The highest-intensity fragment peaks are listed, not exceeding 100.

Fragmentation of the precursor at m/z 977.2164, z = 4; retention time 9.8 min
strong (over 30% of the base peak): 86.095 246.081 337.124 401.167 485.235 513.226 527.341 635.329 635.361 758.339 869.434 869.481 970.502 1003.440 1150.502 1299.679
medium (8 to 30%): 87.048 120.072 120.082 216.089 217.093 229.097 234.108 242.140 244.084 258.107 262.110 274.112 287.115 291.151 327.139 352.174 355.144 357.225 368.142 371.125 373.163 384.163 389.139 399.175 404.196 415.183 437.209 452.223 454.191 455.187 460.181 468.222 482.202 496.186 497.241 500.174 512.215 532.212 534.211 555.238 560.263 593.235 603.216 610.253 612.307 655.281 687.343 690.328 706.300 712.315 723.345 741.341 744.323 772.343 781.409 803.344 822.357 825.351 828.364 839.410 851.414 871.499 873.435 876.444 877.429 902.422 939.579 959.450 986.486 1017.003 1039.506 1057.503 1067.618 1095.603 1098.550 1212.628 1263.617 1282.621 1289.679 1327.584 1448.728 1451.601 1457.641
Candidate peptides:
1) AGLQDSWMNFIVNNGNLNATNANFSNQTPHGGFNLK, fairly high
Modified residues: none
Chemical formula: C170H253N51O54S
Intensity explained: 18%
Bond coverage: 10 of 35
Residues whose order the peaks leave open: A1-D5, S6-W7, M8-N9, I11-N18, A19-T20, N21-S25, T28-H30, G31-K36
Ion assignments: 86.095 (imm L/I), 120.082 (imm F), 485.235 (b5), 555.238 (b6-NH3), 635.361 (y6), 758.339 (b7), 873.435 (y16++), 959.450 (y18++), 970.502 (y9), 1003.440 (b9), 1098.550 (y10), 1150.502 (b10), 1212.628 (y11), 1263.617 (y24-H2O++), 1282.621 (y12-NH3)

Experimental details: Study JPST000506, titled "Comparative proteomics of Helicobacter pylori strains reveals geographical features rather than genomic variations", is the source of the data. Recorded for this sample: organism: Helicobacter pylori. Proteolytic enzyme: trypsin.